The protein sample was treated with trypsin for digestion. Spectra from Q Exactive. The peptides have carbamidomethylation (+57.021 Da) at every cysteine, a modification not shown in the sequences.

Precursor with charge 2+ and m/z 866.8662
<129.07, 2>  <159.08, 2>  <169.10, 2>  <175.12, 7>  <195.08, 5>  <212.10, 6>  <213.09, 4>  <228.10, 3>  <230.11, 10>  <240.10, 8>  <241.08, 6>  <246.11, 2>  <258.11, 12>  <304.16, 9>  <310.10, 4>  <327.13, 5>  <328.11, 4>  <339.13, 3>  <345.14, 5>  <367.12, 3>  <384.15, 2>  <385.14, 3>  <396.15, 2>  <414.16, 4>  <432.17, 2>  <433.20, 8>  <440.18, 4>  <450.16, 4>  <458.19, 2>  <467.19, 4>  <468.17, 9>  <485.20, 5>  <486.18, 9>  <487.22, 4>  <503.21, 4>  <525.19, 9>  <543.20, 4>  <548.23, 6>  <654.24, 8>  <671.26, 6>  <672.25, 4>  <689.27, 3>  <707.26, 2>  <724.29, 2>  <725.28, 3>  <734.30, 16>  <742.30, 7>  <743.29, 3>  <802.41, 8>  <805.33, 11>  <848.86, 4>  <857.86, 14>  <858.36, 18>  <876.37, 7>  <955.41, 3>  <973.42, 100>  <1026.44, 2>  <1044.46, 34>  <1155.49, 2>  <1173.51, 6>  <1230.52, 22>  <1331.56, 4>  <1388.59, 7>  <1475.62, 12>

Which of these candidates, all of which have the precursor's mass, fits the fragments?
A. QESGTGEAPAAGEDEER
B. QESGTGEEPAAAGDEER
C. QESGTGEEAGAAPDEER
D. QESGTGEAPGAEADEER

A - QESGTGEAPAAGEDEER. The counts of b and y ions that match are 19 for A, 14 for B, 14 for C and 17 for D.

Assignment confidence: 99%
Annotated peaks: 129.07 internal AG | 159.08 internal GT | 169.10 internal AP | 175.12 y1+ | 228.10 internal SGT-H2O | 230.11 a2+ | 240.10 b2-H2O+ | 241.08 b2-NH3+ | 246.11 internal SGT | 258.11 b2+ | 304.16 y2+ | 327.13 b3-H2O+ | 328.11 b3-NH3+ | 345.14 b3+ | 384.15 b4-H2O+ | 385.14 b4-NH3+ | 433.20 y3+ | 485.20 b5-H2O+ | 486.18 b5-NH3+ | 487.22 y9++ | 503.21 b5+ | 543.20 b6-NH3+ | 548.23 y4+ | 671.26 b7-H2O+ | 672.25 b7-NH3+ | 689.27 b7+ | 734.30 y6+ | 742.30 b8-H2O+ | 743.29 b8-NH3+ | 805.33 y7+ | 857.86 p-H2O++ | 858.36 p-H2O++ M+1 | 876.37 y8+ | 955.41 y9-H2O+ | 973.42 y9+ | 1026.44 y10-H2O+ | 1044.46 y10+ | 1155.49 y11-H2O+ | 1173.51 y11+ | 1230.52 y12+ | 1331.56 y13+ | 1388.59 y14+ | 1475.62 y15+